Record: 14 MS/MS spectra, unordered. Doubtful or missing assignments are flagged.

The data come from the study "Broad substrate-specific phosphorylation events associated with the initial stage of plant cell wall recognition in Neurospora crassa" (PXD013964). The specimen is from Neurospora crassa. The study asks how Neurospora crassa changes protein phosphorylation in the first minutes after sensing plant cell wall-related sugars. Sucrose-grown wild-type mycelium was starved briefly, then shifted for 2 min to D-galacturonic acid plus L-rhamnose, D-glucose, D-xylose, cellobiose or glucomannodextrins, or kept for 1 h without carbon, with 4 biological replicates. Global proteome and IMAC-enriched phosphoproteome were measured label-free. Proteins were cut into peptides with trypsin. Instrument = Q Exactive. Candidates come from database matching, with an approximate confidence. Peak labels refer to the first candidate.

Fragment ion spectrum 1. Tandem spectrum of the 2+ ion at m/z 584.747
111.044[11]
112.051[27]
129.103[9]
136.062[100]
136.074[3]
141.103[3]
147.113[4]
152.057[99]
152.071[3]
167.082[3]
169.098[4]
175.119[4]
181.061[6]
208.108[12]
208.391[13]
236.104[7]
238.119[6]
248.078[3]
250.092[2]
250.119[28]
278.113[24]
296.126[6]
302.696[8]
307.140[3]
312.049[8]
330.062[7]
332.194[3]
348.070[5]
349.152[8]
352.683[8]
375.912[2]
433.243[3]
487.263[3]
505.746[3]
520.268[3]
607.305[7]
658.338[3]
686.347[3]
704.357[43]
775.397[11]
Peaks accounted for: 147.113 y1 +K | 332.194 y4 +GGA | 433.243 y5 +T | 520.268 y6 +S | 607.305 y7 +S | 704.357 y8 +P | 352.683 y8 2+ | 775.397 y9 +A | 129.103 y1-H2O | 686.347 y8-H2O | 296.126 b3-H3PO4
Hits:
1. (ac)-SS(ph)PAPSSTGGAK: fairly high
2. (ac)-S(ph)SPAPSSTGGAK: very low
PTMs: acetylation on the N-terminus and phosphorylation on S2
Theoretical neutral mass: 1167.4809 Da
Intensity explained: 20%
Stretches of unproven order: S1-P3, G9-A11

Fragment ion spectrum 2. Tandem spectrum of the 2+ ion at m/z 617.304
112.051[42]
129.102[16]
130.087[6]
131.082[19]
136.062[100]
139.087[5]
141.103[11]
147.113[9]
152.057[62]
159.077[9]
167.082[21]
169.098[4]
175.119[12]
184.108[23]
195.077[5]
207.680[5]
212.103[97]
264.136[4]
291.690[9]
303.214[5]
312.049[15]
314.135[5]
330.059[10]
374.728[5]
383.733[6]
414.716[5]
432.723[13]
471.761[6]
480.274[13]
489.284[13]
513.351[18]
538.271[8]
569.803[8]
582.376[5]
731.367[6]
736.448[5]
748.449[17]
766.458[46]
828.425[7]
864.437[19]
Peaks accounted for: 147.113 y1 +K | 303.214 y2 +R | 513.351 y4 +PI | 864.437 y7 +PSS(ph) | 432.723 y7 2+ | 538.271 y9 2+ +PN | 159.077 b2 +SA | 129.102 y1-H2O | 130.087 y1-NH3 | 582.376 y5-H3PO4 | 291.690 y5-H3PO4 2+ | 766.458 y7-H3PO4 | 383.733 y7-H3PO4 2+ | 489.284 y9-H3PO4 2+ | 131.082 a2
Hits:
1. SAPNPSS(ph)PIRK: high
PTMs: phosphorylation on S7
Theoretical neutral mass: 1232.5915 Da
Intensity explained: 29%
Stretches of unproven order: S1-A2, P3-N4, P5-S7, P8-I9

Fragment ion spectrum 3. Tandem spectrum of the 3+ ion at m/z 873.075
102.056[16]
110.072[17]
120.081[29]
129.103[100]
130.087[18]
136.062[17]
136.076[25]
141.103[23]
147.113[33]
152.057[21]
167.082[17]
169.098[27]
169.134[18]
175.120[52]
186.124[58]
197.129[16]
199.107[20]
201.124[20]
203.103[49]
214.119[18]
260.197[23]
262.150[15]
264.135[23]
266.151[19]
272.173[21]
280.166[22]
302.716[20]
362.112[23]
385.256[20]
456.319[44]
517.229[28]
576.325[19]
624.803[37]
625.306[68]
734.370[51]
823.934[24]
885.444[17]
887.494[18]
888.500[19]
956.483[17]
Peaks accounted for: 147.113 y1 +K | 260.197 y2 +L | 456.319 y4 +PV | 186.124 b2 +KG | 517.229 b5 +SED | 129.103 y1-H2O | 130.087 y1-NH3 | 169.098 b2-NH3 | 102.056 imm(E)
Hits:
1. KGSEDPASLAKT(ph)PTTEEAST(ph)PVLK: very low
2. KGSEDPASLAKTPTTEEAS(ph)T(ph)PVLK: very low
3. KGSEDPASLAKT(ph)PTTEEAS(ph)TPVLK: very low
4. KGSEDPASLAKT(ph)PTT(ph)EEASTPVLK: very low

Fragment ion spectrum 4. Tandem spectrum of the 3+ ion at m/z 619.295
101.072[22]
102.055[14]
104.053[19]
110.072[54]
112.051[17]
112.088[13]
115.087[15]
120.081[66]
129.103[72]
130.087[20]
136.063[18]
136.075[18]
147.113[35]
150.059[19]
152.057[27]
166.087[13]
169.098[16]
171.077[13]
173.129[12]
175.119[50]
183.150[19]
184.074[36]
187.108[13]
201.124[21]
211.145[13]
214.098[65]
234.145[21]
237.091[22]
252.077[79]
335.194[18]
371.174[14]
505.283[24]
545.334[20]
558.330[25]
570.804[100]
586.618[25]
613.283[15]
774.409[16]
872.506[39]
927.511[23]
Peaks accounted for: 147.113 y1 +K | 234.145 y2 +S | 335.194 y3 +T | 545.334 y5 +PL | 129.103 y1-H2O | 130.087 y1-NH3 | 371.174 b6-H3PO4 2+ | 613.283 prec-H2O 3+ | 101.072 imm(Q) | 110.072 imm(H) | 112.088 imm(R-NH3) | 136.075 imm(Y)
Hits:
1. RSS(ph)YHQSQGLSPLTSK: low
2. RS(ph)SYHQSQGLSPLTSK: very low
3. RSSYHQSQGLS(ph)PLTSK: very low

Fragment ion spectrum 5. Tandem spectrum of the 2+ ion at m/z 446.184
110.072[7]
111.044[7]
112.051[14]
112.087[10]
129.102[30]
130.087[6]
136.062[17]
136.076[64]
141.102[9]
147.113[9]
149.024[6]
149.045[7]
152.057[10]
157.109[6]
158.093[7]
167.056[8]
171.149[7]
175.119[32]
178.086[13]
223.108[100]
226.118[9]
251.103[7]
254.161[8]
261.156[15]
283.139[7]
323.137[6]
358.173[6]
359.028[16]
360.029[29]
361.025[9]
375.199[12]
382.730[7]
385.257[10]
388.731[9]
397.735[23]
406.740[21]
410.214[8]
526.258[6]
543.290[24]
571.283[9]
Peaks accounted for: 147.113 y1 +K | 261.156 y2 +N | 375.199 y3 +N | 251.103 b2 +SY | 129.102 y1-H2O | 130.087 y1-NH3 | 358.173 y3-NH3 | 543.290 y5-H3PO4 | 223.108 a2 | 136.076 imm(Y)
Hits:
1. SYS(ph)VNNK: high
PTMs: phosphorylation on S3
Theoretical neutral mass: 890.3535 Da
Intensity explained: 45%
Stretches of unproven order: S1-Y2, S3-V4

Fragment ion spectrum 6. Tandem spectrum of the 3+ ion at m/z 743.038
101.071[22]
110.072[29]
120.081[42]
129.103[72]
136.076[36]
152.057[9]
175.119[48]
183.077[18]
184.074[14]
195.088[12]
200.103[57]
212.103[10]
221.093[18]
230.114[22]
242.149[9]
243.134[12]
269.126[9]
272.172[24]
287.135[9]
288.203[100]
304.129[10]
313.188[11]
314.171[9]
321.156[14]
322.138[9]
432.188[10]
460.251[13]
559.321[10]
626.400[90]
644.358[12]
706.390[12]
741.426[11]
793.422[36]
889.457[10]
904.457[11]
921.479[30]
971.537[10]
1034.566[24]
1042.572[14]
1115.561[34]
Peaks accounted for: 175.119 y1 +R | 889.457 y7 | 1115.561 y9 +PE | 195.088 b2 +HG | 287.135 y2-NH3 | 110.072 imm(H)
Hits:
1. HGTT(ph)PPSILKPETEEIIER: very low
2. HGTTPPS(ph)ILKPETEEIIER: very low
3. HGT(ph)TPPSILKPETEEIIER: very low

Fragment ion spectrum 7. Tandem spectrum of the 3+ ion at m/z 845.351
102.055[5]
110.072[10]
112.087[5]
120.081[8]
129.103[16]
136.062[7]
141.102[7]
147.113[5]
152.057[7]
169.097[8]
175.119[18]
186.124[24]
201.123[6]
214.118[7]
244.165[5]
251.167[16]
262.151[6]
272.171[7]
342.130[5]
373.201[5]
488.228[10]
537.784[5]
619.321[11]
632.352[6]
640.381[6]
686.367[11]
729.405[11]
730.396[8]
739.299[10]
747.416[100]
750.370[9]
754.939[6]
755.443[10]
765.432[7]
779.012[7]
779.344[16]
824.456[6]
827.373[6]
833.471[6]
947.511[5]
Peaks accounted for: 147.113 y1 +K | 739.299 b8 | 129.103 y1-H2O | 102.055 imm(E) | 110.072 imm(H) | 120.081 imm(F)
Hits:
1. (ac)-ADHSASGAPALS(ph)TNIES(ph)GKFDEK: very low
2. (ac)-ADHSASGAPALST(ph)NIES(ph)GKFDEK: very low

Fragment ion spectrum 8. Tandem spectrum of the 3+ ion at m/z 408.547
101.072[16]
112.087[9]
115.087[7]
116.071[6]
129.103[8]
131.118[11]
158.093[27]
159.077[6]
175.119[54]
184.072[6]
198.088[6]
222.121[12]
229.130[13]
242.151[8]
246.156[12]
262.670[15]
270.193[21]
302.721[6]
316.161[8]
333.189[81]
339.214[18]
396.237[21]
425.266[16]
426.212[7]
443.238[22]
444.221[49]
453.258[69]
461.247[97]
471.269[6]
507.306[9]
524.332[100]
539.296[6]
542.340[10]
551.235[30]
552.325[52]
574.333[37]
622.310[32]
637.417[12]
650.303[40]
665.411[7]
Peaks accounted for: 175.119 y1 +R | 246.156 y2 +A | 333.189 y3 +S | 461.247 y4 +Q | 574.333 y5 +L | 270.193 b2 +RL | 551.235 b5 +S(ph)GG | 650.303 b6 +V | 158.093 y1-NH3 | 229.130 y2-NH3 | 316.161 y3-NH3 | 443.238 y4-H2O | 444.221 y4-NH3 | 222.121 y4-H2O 2+ | 339.214 b3-H3PO4 | 396.237 b4-H3PO4 | 453.258 b5-H3PO4 | 552.325 b6-H3PO4 | 665.411 b7-H3PO4 | 622.310 a6 | 159.077 internal SA | 242.151 internal LQ | 101.072 imm(Q) | 112.087 imm(R-NH3)
Hits:
1. RLS(ph)GGVLQSAR: high
PTMs: phosphorylation on S3
Theoretical neutral mass: 1222.6183 Da
Intensity explained: 76%
Stretches of unproven order: R1-L2, S3-G5

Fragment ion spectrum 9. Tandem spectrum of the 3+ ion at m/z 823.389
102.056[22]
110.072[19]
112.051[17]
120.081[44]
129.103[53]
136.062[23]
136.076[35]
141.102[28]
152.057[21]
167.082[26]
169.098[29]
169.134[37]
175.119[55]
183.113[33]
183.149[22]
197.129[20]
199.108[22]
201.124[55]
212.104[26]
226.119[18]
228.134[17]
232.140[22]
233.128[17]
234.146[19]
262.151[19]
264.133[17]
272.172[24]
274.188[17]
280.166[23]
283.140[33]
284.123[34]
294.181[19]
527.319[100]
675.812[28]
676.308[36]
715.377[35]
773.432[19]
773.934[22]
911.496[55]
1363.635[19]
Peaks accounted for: 175.119 y1 +R | 262.151 y2 +S | 715.377 y7 | 911.496 y9 +PV | 264.133 a2 | 110.072 imm(H) | 120.081 imm(F) | 136.076 imm(Y)
Hits:
1. QYTT(ph)PPHTFTTTTPVTSPAPSR: very low
2. QY(ph)TTPPHTFTTTTPVTSPAPSR: very low
3. QYTTPPHTFTTTT(ph)PVTSPAPSR: very low

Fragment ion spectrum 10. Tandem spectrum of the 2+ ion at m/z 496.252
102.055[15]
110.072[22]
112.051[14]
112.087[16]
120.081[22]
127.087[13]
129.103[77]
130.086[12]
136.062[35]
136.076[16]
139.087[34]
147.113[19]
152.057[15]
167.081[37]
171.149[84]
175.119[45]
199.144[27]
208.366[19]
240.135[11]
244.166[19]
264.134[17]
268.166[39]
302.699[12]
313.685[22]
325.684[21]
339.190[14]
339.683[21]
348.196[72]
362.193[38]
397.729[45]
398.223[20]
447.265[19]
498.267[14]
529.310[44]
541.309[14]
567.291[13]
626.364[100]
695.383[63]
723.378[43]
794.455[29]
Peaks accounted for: 147.113 y1 +K | 529.310 y4 +PRE | 626.364 y5 +P | 313.685 y5 2+ | 199.144 b2 +VV | 129.103 y1-H2O | 130.086 y1-NH3 | 695.383 y6-H3PO4 | 348.196 y6-H3PO4 2+ | 794.455 y7-H3PO4 | 397.729 y7-H3PO4 2+ | 268.166 b3-H3PO4 | 171.149 a2 | 447.265 prec-H3PO4 2+ | 102.055 imm(E) | 112.087 imm(R-NH3)
Hits:
1. VVS(ph)PPREK: high
PTMs: phosphorylation on S3
Theoretical neutral mass: 990.4899 Da
Intensity explained: 56%
Stretches of unproven order: P5-E7

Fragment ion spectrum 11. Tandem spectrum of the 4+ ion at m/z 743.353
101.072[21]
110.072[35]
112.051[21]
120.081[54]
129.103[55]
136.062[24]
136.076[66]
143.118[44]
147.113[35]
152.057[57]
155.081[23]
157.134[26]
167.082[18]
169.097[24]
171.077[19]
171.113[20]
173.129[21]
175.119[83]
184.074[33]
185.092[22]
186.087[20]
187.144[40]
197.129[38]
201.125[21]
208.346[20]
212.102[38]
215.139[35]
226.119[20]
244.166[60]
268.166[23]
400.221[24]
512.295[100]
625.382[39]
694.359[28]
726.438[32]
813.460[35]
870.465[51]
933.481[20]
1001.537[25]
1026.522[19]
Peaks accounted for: 175.119 y1 +R | 512.295 y4 +SLH | 625.382 y5 +I | 726.438 y6 +T | 813.460 y7 +S | 1001.537 y9 +ST | 870.465 y15 2+ | 215.139 b2 +LT | 400.221 b4 +AN | 933.481 y17-H3PO4 2+ | 197.129 b2-H2O | 268.166 b3-H2O | 187.144 a2 | 173.129 internal IS-CO | 186.087 internal AN | 201.125 internal IS | 226.119 internal QP | 101.072 imm(Q) | 110.072 imm(H) | 136.076 imm(Y)
Hits:
1. LTANLT(ph)AGGGAGS(ph)PPRQPYSTSTISLHR: fairly high
PTMs: phosphorylation on T6 and phosphorylation on S13
Theoretical neutral mass: 2969.3798 Da
Intensity explained: 54%
Stretches of unproven order: L1-T2, A3-N4, L5-S13, P14-Y19, S20-T21, S25-H27

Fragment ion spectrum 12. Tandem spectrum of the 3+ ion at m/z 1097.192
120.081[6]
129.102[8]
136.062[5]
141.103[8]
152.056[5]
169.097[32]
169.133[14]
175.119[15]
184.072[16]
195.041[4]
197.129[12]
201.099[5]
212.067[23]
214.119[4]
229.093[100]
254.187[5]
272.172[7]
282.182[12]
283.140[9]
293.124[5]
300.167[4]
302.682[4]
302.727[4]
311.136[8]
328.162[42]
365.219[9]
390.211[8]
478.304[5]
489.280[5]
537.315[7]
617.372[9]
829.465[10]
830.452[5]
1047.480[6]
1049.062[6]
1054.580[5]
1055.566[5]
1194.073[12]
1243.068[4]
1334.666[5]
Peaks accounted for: 175.119 y1 +R | 390.211 y3 +SQ | 489.280 y4 +V | 617.372 y5 +K | 829.465 y7 +PD | 1243.068 y23 2+ | 229.093 b2 +NN | 328.162 b3 +V | 1194.073 y23-H3PO4 2+ | 1334.666 y26-H3PO4 2+ | 212.067 b2-NH3 | 311.136 b3-NH3 | 201.099 a2 | 300.167 a3 | 141.103 internal PA-CO | 169.097 internal PA | 169.133 internal VP-CO | 197.129 internal VP | 214.119 internal NV | 282.182 internal PAI | 283.140 internal PAN | 365.219 internal PVPA | 478.304 internal PVPAI | 120.081 imm(F)
Hits:
1. NNVPVPAIPANFQQSSAASSNQAS(ph)PDKVSQR: medium
2. NNVPVPAIPANFQQSSAASS(ph)NQASPDKVSQR: very low
3. NNVPVPAIPANFQQSSAAS(ph)SNQASPDKVSQR: very low

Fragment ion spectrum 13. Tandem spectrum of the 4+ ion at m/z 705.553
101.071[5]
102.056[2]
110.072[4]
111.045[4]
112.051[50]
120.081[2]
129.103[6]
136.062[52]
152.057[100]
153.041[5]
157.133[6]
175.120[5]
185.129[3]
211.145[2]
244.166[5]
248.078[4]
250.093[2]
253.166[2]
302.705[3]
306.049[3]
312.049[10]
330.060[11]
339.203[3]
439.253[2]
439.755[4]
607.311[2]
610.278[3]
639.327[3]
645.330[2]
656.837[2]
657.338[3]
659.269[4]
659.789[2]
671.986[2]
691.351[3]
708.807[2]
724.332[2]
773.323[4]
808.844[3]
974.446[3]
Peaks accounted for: 244.166 y2 +PK | 659.269 b11 2+ | 708.807 b12 2+ +V | 773.323 b13 2+ +E | 808.844 b14 2+ +A | 129.103 y1-H2O | 691.351 y7-H3PO4 | 610.278 b11-H3PO4 2+ | 724.332 b13-H3PO4 2+ | 101.071 imm(Q) | 102.056 imm(E) | 110.072 imm(H)
Hits:
1. RNS(ph)QGDVTHNQVEAASAGQSGPHS(ph)PK: very low
2. RNSQGDVT(ph)HNQVEAASAGQSGPHS(ph)PK: very low

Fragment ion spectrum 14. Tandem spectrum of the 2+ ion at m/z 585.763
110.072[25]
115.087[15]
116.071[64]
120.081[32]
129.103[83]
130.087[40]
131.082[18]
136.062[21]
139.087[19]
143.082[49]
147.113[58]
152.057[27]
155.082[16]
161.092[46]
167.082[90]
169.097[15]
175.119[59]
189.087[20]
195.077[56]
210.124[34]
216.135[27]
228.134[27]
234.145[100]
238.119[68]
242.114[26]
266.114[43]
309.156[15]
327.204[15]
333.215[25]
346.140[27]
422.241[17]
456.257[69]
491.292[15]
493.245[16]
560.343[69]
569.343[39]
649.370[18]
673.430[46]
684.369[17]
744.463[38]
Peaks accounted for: 175.119 y1 +R | 456.257 y4 +PPS | 569.343 y5 +L | 684.369 y6 +D | 242.114 b3-H3PO4 | 120.081 imm(F)
Hits:
1. S(ph)ATFDLPPSR: low
2. SAT(ph)FDLPPSR: low